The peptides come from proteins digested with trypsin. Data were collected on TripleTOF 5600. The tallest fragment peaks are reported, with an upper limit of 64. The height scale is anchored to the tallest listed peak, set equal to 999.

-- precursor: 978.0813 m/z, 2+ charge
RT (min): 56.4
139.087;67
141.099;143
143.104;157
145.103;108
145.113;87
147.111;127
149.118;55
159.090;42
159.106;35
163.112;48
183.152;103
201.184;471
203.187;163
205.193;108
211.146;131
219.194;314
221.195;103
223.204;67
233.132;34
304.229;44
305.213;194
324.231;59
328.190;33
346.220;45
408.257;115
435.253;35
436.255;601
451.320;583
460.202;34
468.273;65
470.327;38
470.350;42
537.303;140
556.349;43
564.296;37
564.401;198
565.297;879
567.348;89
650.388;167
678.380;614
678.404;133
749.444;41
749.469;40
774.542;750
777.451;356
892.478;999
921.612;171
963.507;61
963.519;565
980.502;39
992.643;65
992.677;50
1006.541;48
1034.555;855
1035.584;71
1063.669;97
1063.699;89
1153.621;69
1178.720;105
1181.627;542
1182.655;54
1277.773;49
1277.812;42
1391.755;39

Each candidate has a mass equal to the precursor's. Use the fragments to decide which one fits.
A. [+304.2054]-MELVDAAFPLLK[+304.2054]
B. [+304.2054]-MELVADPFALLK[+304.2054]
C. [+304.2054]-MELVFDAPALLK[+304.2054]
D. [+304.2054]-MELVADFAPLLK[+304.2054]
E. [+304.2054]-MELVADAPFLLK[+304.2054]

Choice A, [+304.2054]-MELVDAAFPLLK[+304.2054]. Looking at matched b and y ions, we get 17 for A, 11 for B, 9 for C, 13 for D and 13 for E.

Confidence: secure
Peak identities: 451.320 -> y1 +K[+304.2054], 564.401 -> y2 +L, 774.542 -> y4 +PL, 921.612 -> y5 +F, 992.643 -> y6 +A, 1063.669 -> y7 +A, 1178.720 -> y8 +D, 1277.773 -> y9 +V, 436.255 -> b1 +[+304.2054]-M, 565.297 -> b2 +E, 678.380 -> b3 +L, 777.451 -> b4 +V, 892.478 -> b5 +D, 963.507 -> b6 +A, 1034.555 -> b7 +A, 1181.627 -> b8 +F, 1391.755 -> b10 +PL, 408.257 -> a1, 537.303 -> a2, 650.388 -> a3, 1153.621 -> a8, 183.152 -> int. PL-CO, 211.146 -> int. PL, 324.231 -> int. PLL, 328.190 -> int. LVD, 305.213 -> tag ion